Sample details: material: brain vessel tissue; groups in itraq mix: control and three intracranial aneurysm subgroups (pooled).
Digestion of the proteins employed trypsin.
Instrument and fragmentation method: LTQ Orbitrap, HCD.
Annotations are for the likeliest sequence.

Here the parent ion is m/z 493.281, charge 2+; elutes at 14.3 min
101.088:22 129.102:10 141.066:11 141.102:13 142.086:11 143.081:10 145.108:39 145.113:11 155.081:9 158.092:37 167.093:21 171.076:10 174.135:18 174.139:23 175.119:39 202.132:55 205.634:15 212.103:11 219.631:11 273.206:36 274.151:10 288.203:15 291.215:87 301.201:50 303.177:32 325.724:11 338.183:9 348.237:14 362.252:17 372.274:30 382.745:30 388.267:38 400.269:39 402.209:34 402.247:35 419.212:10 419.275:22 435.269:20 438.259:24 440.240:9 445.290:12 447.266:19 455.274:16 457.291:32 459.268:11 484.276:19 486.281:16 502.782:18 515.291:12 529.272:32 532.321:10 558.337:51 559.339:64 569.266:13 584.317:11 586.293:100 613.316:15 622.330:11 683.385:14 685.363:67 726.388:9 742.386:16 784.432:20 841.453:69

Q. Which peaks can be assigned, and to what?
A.
m/z 175.119: y(1) +R
m/z 303.177: y(3) +GA
m/z 529.272: y(5) +PQ(+0.98)
m/z 586.293: y(6) +G
m/z 685.363: y(7) +V
m/z 784.432: y(8) +V
m/z 202.132: b(1) +(+144.10)-G
m/z 301.201: b(2) +V
m/z 400.269: b(3) +V
m/z 457.291: b(4) +G
m/z 683.385: b(6) +PQ(+0.98)
m/z 158.092: y(1)-NH3
m/z 569.266: y(6)-NH3
m/z 174.135: a(1)
m/z 273.206: a(2)
m/z 372.274: a(3)
m/z 484.276: precursor-H2O^2
m/z 145.108: cleaved tag

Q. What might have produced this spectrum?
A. (+144.10)-GVVGPQ(+0.98)GAR
Confidence: 98%